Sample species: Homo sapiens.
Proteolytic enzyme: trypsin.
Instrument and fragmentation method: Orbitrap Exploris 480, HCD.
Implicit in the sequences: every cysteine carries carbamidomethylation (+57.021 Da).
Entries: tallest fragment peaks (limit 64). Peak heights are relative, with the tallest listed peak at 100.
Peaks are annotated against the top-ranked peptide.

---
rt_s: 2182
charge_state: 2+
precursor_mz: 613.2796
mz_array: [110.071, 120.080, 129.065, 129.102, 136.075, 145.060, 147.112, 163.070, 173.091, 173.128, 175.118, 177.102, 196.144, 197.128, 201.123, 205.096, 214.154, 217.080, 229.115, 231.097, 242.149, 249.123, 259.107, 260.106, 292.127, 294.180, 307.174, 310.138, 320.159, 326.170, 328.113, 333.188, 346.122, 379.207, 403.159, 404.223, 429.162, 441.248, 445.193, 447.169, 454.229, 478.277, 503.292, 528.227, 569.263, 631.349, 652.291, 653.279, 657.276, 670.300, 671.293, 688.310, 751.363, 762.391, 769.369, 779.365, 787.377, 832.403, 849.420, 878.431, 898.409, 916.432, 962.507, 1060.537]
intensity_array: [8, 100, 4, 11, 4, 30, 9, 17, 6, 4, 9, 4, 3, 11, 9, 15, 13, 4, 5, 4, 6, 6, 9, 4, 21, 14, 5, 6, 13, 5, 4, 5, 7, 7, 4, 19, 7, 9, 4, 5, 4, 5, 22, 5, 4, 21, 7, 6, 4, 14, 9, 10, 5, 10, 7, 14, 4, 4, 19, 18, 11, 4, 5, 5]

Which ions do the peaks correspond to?
163.070 → y2 +GS
310.138 → y3 +F
242.149 → b2 +QI
688.310 → b6
787.377 → b7 +V
145.060 → y2-H2O
292.127 → y3-H2O
326.170 → b3-NH3
454.229 → b4-H2O
670.300 → b6-H2O
769.369 → b7-H2O
898.409 → b8-H2O
214.154 → a2
173.128 → TV-CO internal
177.102 → FG-CO internal
201.123 → TV internal
205.096 → FG internal
217.080 → DT internal
229.115 → VE internal
231.097 → TE internal
328.113 → TED-H2O internal
346.122 → TED internal
445.193 → EDTV internal
447.169 → TEDT internal
120.080 → Imm-F

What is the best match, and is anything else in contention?
QITEDTVEFGS
Confidence in the match: 0.99
Other possibilities: n/a
Another precursor seems to contribute: LQHVEDGVLSMQVASAR (3+, m/z 613.98): y1 175.118, y3 333.188, b3 379.207, y4 404.223, b4 478.277, y5 503.292, y6 631.349, y7 762.391, b7 779.365, y8 849.420, b8 878.431, y9 962.507